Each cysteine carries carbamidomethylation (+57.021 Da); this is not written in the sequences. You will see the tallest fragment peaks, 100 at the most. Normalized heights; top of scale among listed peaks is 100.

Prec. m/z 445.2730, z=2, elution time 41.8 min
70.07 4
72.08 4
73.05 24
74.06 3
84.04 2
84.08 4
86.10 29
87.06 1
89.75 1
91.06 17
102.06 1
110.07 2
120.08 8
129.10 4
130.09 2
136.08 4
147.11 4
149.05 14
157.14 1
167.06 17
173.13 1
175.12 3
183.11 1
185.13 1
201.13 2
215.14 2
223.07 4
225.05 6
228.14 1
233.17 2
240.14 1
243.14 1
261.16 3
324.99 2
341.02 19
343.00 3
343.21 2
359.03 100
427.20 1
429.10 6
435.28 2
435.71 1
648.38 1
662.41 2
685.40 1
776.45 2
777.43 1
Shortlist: {"INNIFLR": "35%"}
Neutral mass: 888.531 Da
Interpreted peaks: 86.10 Imm-L/I, 87.06 Imm-N, 120.08 Imm-F, 175.12 y1, 228.14 b2, 435.28 y3, 662.41 y5, 776.45 y6

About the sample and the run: Source species: Homo sapiens. Experimental condition: strain: HK-2; material: cells. Enzymatic digestion was performed using trypsin. Instrument: Q Exactive, HCD.